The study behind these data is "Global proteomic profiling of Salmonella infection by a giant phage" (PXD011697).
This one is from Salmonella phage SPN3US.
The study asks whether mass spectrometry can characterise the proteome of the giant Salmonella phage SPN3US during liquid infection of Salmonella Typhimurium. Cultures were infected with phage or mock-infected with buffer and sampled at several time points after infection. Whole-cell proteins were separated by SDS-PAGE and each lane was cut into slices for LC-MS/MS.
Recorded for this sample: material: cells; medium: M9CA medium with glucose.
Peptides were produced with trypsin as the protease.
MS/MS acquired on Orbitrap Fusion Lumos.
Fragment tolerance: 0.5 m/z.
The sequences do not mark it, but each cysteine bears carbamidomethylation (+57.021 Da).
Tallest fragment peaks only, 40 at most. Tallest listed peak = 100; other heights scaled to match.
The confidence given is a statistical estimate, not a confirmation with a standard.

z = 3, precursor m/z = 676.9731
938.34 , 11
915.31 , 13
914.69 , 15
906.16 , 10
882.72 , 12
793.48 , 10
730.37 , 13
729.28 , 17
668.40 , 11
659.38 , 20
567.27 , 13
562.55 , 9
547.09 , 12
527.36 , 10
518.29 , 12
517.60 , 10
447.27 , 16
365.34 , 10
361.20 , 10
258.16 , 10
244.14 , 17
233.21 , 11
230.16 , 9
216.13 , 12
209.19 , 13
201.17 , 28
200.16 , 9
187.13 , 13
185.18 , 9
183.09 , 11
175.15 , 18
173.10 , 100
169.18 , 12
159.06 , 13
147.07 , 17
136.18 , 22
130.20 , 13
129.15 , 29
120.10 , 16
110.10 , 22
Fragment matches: 147.07 y1 +K; 567.27 y5; 793.48 y13++; 915.31 y15++ +GW; 201.17 b2 +TV; 258.16 b3 +G; 517.60 b13+++; 129.15 y1-H2O; 183.09 b2-H2O; 173.10 a2; 230.16 a3; 110.10 imm(H); 159.06 imm(W)
Likeliest peptide: TVGWIAHWNEMHSEGM(+15.99)K
Match confidence: 0.40
Also possible: TVGWIAHWNEMHTDGM(+15.99)K - 0.25; TVGWIAHWNEM(+15.99)HTDGMK - 0.10; anything else - 0.25
Measured neutral mass: 2027.897 Da